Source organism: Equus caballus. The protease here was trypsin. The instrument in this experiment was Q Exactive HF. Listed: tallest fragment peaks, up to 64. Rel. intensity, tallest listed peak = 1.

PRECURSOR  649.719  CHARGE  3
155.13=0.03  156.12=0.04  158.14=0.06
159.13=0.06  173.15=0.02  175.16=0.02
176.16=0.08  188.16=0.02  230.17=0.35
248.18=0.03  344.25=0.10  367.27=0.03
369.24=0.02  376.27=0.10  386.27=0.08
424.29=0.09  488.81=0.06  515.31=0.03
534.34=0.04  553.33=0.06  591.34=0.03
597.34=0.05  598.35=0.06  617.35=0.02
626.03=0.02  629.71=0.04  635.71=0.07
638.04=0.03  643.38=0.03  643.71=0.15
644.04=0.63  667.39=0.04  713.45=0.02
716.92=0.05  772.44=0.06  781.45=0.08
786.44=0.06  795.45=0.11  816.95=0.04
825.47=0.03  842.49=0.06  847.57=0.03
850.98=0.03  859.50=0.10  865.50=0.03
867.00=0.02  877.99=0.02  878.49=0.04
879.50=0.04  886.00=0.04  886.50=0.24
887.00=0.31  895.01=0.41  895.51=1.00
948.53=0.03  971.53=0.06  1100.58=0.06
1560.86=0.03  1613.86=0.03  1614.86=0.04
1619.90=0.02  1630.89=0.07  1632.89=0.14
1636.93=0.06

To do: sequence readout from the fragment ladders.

Converting the precursor at m/z 649.719 (3+) to neutral mass gives 1946.135 Da.

b series (read from the N-terminus; start 1.007, a proton):
b1 386.27: +385.26 = R with the terminal +229.16
b2 515.31: +129.04 = E
b4 713.45: +198.14 = a gap consistent with V + V
b5 842.49: +129.04 = E
b6 971.53: +129.04 = E
b7 1100.58: +129.05 = E
Last b -> MH+ - H2O (whole peptide): 828.55 = an open gap

These singly charged ions give only part of the sequence: [+229.1629]-RE<gap 198.14>EEE<gap 828.55>.

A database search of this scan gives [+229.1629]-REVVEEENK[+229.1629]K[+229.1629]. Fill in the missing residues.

198.14 Da is VV, whose residues add up to 198.137.
828.55 Da is NK[+229.1629]K[+229.1629], whose residues add up to 828.559.
Its calculated mass is 1946.141 Da, and the precursor gives 1946.135.

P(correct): 0.99
Ion assignments:
376.27  y1+
367.27  y2++
847.57  y3+
424.29  y3++
488.81  y4++
553.33  y5++
667.39  y7++
716.92  y8++
781.45  y9++
386.27  b1+
515.31  b2+
713.45  b4+
842.49  b5+
971.53  b6+
1100.58  b7+
786.44  b9++
772.44  y9-H2O++
825.47  b5-NH3+
643.71  p-H2O+++
644.04  p-NH3+++
230.17  intact tag